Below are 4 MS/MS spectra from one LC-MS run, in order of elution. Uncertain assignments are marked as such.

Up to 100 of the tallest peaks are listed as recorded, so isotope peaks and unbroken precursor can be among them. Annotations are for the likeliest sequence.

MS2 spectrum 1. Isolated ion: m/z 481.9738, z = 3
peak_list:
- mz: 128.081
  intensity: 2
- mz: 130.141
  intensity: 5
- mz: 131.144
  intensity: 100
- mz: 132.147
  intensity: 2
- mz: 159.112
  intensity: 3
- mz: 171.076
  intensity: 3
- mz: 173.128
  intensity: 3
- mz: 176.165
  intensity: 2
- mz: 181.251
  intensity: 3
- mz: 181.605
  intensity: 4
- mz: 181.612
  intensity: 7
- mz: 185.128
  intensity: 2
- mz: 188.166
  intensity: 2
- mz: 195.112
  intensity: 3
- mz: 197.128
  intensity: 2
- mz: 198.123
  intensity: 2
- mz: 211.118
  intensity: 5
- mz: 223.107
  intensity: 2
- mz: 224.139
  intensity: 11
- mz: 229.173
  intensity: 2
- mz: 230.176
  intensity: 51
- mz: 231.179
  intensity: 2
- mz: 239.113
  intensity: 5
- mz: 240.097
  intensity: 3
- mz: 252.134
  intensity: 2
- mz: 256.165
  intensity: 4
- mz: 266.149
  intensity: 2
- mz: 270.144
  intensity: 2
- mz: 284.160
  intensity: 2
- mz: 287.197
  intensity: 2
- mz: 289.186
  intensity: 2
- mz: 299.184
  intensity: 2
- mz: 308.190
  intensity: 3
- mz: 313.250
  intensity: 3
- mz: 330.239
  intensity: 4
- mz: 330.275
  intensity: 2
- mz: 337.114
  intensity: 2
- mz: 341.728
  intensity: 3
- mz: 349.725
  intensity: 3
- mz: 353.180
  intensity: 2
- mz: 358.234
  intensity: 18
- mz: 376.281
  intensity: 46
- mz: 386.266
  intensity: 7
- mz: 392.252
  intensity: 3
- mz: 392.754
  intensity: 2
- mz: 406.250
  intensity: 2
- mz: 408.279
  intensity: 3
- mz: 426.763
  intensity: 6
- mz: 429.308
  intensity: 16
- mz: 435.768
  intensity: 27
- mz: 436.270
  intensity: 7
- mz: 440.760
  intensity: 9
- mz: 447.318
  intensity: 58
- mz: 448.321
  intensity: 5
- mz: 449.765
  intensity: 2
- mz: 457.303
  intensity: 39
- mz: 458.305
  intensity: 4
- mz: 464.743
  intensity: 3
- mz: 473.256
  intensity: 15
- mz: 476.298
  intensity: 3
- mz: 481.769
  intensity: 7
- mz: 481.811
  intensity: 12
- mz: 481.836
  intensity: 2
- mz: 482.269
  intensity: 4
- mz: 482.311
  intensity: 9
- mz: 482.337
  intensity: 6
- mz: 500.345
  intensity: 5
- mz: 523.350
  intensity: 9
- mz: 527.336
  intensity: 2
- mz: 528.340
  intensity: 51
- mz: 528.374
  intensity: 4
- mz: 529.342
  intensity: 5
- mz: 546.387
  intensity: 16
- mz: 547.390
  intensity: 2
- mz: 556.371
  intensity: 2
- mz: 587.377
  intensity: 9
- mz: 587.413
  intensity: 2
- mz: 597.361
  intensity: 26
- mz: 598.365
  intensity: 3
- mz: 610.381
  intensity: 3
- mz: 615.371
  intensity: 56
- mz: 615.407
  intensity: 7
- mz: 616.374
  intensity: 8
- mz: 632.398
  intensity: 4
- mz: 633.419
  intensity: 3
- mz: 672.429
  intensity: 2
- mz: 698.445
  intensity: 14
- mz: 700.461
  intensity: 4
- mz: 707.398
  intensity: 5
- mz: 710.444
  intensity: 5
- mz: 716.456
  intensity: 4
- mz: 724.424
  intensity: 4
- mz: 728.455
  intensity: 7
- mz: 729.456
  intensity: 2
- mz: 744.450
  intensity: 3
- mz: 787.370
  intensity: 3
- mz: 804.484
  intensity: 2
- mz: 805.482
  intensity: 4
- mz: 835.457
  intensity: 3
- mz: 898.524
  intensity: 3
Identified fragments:
mz,ion
131.144,reporter ion
447.318,y2+
615.371,b5+
528.340,b4+
376.281,y1+
457.303,b3+
597.361,b5-H2O+
358.234,b2+
429.308,a3+
546.387,y3+
698.445,y5-H2O+
587.377,a5+
616.374,b5+ isotope
728.455,b6+
615.407,y4-H2O+
448.321,y2+ isotope
529.342,b4+ isotope
500.345,a4+
710.444,b6-H2O+
130.141,reporter ion
458.305,b3+ isotope
716.456,y5+
528.374,y3-H2O+
700.461,a6+
330.239,a2+
598.365,b5-H2O+ isotope
476.298,precursor-NH3+++
349.725,y5-H2O++
898.524,b8+
633.419,y4+
287.197,b1+
132.147,reporter ion isotope
729.456,b6+ isotope
197.128,int(LT[Dehydrated])
547.390,y3+ isotope
Proposed peptides:
  [TMT6plex]-GAVASLT[Dehydrated]SVAK[TMT6plex] (prob. 60%)
  [TMT6plex]-GAVASLTS[Dehydrated]VAK[TMT6plex] (prob. 30%)

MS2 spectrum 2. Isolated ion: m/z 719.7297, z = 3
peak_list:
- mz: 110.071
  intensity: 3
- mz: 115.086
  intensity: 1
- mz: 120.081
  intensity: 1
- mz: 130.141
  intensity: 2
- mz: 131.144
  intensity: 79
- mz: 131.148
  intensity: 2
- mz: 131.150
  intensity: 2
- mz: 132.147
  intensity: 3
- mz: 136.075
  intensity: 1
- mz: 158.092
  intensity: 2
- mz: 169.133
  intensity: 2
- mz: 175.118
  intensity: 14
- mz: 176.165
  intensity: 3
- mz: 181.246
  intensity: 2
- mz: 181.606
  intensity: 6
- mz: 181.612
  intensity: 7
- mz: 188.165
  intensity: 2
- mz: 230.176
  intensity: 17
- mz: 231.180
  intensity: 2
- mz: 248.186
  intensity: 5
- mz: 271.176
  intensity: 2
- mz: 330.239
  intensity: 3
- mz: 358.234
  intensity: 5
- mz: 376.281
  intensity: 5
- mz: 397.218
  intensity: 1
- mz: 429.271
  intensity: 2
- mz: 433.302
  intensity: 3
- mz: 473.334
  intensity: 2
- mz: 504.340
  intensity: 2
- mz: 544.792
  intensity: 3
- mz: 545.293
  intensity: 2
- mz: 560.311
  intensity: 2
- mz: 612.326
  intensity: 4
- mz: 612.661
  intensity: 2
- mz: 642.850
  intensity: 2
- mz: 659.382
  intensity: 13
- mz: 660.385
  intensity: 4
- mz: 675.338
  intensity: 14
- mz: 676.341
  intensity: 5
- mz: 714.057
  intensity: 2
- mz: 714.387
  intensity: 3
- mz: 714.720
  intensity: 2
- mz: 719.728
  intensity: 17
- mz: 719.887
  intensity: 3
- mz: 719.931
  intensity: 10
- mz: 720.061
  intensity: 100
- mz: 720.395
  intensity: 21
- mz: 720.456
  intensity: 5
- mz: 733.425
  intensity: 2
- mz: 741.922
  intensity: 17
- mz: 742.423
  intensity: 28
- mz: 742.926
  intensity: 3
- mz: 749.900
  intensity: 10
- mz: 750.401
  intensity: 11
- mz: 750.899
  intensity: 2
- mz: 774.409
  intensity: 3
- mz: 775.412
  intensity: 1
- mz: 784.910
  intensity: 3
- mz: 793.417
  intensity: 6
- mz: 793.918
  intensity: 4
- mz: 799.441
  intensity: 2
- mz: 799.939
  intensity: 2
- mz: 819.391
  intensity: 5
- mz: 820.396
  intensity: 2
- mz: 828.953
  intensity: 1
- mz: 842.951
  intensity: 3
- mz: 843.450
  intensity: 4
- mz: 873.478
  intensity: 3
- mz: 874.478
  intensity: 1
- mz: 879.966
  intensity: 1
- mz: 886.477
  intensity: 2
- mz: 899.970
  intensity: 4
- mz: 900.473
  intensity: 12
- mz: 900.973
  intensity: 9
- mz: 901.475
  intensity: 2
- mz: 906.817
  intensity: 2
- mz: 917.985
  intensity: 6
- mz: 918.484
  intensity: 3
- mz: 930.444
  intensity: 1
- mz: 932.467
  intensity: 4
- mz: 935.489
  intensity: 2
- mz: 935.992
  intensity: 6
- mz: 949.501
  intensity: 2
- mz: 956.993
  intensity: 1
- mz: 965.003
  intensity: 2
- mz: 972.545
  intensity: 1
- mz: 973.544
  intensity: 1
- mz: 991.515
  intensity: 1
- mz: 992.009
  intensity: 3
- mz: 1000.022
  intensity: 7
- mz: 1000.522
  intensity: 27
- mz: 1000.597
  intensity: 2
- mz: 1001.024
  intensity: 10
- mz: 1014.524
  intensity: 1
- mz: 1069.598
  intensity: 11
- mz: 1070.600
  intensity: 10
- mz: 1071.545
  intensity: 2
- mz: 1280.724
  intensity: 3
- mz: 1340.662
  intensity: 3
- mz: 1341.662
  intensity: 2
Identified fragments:
mz,ion
131.144,reporter ion
742.423,y14++ isotope
741.922,y14++
719.728,precursor+++
175.118,y1+
675.338,b4+
659.382,y6+
900.473,y17++
1069.598,y10+
750.401,b12++ isotope
1070.600,y10+ isotope
749.900,b12++
900.973,y17++ isotope
793.417,b13++
676.341,b4+ isotope
819.391,b6+
358.234,b1+
843.450,b14++ isotope
899.970,b15++
793.918,b13++ isotope
660.385,y6+ isotope
932.467,b7+
742.926,y14++ 2nd isotope
544.792,b8++
784.910,b13-NH3++
774.409,y7+
132.147,reporter ion isotope
842.951,b14++
873.478,y8+
330.239,a1+
714.387,precursor-NH3+++ isotope
545.293,b8++ isotope
131.148,reporter ion
901.475,y17++ 2nd isotope
130.141,reporter ion
560.311,b3+
935.489,b16++
750.899,b12++ 2nd isotope
714.720,precursor-NH3+++ 2nd isotope
271.176,y2-NH3+
429.271,b2+
714.057,precursor-NH3+++
799.939,y15++ isotope
158.092,y1-NH3+
1071.545,b8-NH3+
131.150,reporter ion
733.425,y14-NH3++
799.441,y15++
642.850,b10++
820.396,b6+ isotope
874.478,y8+ isotope
972.545,y9+
973.544,y9+ isotope
775.412,y7+ isotope
Proposed peptides:
  [TMT6plex]-QAMDSGLRPVVDSVNAIR (prob. 99%)

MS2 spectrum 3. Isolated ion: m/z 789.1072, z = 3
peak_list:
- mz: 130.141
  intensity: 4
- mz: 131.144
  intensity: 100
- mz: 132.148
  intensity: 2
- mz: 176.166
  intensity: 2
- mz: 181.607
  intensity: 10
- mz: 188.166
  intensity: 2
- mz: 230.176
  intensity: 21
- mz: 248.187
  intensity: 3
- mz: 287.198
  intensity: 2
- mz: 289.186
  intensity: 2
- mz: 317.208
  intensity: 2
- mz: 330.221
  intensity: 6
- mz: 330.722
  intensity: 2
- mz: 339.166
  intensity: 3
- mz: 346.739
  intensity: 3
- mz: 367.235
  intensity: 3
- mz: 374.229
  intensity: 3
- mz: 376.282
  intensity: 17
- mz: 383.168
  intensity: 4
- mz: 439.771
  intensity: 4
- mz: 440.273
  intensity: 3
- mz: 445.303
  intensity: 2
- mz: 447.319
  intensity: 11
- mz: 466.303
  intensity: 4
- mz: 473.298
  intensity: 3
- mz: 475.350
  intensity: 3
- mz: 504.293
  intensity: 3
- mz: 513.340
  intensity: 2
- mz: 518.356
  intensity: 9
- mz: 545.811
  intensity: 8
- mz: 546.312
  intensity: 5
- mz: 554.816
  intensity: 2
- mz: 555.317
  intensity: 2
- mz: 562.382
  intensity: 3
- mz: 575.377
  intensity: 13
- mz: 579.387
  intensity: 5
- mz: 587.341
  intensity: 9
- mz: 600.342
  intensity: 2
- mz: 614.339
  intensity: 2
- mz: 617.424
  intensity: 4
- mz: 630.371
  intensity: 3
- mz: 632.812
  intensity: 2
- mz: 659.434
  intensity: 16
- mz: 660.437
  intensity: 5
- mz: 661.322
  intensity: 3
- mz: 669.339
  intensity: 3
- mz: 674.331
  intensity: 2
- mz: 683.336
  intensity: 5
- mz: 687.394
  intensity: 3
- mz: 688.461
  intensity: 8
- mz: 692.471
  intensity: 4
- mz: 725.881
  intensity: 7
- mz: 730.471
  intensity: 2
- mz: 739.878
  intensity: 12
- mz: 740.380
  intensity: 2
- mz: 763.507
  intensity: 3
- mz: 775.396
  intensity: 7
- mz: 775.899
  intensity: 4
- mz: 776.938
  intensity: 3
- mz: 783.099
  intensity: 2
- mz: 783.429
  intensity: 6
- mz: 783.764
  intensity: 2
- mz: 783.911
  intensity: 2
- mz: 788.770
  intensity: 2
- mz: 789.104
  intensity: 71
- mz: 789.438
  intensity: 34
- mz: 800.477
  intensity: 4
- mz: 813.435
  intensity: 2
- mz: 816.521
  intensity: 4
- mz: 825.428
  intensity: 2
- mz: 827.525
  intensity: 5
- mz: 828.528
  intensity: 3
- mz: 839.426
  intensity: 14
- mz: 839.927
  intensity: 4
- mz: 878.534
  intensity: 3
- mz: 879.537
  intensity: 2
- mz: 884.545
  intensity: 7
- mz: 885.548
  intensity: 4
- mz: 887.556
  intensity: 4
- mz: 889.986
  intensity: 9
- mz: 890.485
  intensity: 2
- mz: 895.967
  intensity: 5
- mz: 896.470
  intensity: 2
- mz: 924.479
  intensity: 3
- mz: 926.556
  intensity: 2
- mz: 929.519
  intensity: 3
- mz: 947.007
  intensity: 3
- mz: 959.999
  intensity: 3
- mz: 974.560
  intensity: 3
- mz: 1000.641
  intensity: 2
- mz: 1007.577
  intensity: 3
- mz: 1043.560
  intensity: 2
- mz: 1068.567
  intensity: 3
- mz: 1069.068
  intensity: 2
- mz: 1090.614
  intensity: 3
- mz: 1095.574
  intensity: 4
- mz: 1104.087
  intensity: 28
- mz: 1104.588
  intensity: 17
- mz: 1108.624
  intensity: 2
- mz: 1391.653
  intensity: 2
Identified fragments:
mz,ion
131.144,reporter ion
789.104,precursor+++
789.438,precursor+++ isotope
376.282,y1+
839.426,b13++
575.377,y4+
739.878,b11++
447.319,y2+
518.356,y3+
688.461,y5+
775.396,b12++
783.429,precursor-NH3+++
895.967,b14++
683.336,b10++
887.556,y7+
839.927,b13++ isotope
130.141,reporter ion
775.899,b12++ isotope
816.521,y6+
924.479,b15++
959.999,b16++
783.764,precursor-NH3+++ isotope
1000.641,y8+
740.380,b11++ isotope
674.331,b10-H2O++
132.148,reporter ion isotope
896.470,b14++ isotope
632.812,b9++
783.099,precursor-H2O+++
Proposed peptides:
  [TMT6plex]-LRGSVNPEC[Carbamidomethyl]TLAQLGAAK[TMT6plex] + a sodium ion in place of a proton (+21.982 Da) (site open) (prob. 90%)

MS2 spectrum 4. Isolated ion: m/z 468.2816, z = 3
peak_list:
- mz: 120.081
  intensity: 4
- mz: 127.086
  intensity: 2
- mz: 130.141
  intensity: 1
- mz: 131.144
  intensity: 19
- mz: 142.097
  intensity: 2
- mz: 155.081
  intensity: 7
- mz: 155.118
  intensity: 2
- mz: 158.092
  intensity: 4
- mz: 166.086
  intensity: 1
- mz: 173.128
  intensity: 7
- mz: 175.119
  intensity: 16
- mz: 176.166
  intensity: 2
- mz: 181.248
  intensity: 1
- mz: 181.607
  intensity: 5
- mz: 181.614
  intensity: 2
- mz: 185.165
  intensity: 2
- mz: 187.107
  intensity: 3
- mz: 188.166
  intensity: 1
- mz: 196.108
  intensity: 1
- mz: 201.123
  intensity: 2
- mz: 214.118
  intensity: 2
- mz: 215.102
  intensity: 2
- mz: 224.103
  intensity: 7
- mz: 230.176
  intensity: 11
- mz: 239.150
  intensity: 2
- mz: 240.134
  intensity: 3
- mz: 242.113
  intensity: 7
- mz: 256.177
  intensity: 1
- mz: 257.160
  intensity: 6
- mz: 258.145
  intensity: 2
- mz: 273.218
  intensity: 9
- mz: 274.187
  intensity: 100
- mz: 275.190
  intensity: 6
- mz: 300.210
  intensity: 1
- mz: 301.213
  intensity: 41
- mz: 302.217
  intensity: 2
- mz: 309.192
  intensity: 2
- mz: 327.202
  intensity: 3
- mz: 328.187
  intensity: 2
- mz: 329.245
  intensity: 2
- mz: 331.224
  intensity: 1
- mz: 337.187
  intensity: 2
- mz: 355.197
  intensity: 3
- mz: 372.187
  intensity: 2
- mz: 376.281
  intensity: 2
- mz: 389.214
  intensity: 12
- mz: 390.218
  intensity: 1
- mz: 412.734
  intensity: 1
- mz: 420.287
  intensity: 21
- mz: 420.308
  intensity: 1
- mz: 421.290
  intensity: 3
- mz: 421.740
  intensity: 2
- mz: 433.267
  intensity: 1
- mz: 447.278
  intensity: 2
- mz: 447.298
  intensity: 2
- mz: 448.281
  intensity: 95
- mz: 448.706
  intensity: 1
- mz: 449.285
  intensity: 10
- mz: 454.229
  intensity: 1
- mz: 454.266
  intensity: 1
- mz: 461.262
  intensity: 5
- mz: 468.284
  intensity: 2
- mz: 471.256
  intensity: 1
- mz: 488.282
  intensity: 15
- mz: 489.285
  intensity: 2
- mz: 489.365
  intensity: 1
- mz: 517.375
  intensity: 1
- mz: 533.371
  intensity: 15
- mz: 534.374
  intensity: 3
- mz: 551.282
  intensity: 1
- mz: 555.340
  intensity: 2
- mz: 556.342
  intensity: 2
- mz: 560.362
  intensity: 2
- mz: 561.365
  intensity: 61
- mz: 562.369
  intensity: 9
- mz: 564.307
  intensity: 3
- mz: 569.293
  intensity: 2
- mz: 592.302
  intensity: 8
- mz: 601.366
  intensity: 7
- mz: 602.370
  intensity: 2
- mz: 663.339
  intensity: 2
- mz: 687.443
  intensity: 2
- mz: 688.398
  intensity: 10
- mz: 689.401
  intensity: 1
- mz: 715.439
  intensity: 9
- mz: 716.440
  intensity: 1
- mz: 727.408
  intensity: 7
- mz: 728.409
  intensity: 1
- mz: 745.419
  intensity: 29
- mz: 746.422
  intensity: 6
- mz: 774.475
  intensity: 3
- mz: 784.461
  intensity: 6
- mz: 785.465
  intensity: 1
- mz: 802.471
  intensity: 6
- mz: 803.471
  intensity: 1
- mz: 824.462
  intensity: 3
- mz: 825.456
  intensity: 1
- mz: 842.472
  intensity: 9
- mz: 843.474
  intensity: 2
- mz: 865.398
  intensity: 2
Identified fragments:
mz,ion
274.187,y2+
745.419,y7+
131.144,reporter ion
175.119,y1+
488.282,y4+
389.214,y3+
688.398,y6+
842.472,y8+
715.439,b5+
601.366,y5+
242.113,int(PGS)
173.128,int(SL-CO)
727.408,y7-H2O+
155.081,int(PG)
224.103,int(PGS-H2O)
257.160,y2-NH3+
275.190,y2+ isotope
784.461,b6-H2O+
802.471,b6+
746.422,y7+ isotope
120.081,imm. F
158.092,y1-NH3+
240.134,int(GSL-H2O)
187.107,int(VD-CO)
824.462,y8-H2O+
774.475,a6+
355.197,int(LPGS)
372.187,y3-NH3+
215.102,int(VD)
843.474,y8+ isotope
328.187,int(LVD)
127.086,int(PG-CO)
569.293,int(PGSLVD)
489.285,y4+ isotope
258.145,int(GSL)
201.123,int(SL)
421.740,y8++
602.370,y5+ isotope
687.443,a5+
716.440,b5+ isotope
689.401,y6+ isotope
803.471,b6+ isotope
728.409,y7-H2O+ isotope
785.465,b6-H2O+ isotope
454.266,int(PGSLV)
471.256,y4-NH3+
412.734,y8-H2O++
256.177,y2-H2O+
390.218,y3+ isotope
130.141,reporter ion
Proposed peptides:
  [TMT6plex]-AFLPGSLVDVR (prob. 99%)

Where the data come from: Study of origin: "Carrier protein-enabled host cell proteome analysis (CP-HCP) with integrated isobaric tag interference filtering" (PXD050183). Sample organism: Escherichia coli. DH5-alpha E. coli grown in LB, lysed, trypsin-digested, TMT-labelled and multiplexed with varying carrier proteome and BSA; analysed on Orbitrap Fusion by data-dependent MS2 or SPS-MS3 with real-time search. Experimental condition: strain: DH5-alpha; material: cell lysate digest; medium: LB broth. Digested with trypsin. Precursors were fragmented using HCD; instrument: Orbitrap Fusion.